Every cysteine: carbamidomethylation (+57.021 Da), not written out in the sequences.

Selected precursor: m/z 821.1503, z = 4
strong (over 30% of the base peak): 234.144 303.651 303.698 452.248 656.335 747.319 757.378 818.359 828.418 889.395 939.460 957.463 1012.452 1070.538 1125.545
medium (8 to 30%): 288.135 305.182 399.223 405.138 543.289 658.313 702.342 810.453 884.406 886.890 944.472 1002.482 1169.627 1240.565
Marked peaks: 399.223 b4 | 747.319 y7 | 810.453 b8 | 818.359 y8 | 889.395 y9 | 1002.482 y10
Leading candidate: AIVDLANLPIEDNDFLYDTFLAAGEDNNAK
Estimated confidence: 0.60
Lower-ranked matches: something unlisted 0.40

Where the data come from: Organism: Streptococcus mutans serotype C. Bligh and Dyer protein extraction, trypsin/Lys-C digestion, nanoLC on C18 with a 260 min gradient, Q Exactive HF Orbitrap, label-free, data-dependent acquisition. Digestion protease: trypsin. Acquisition instrument: Q Exactive HF.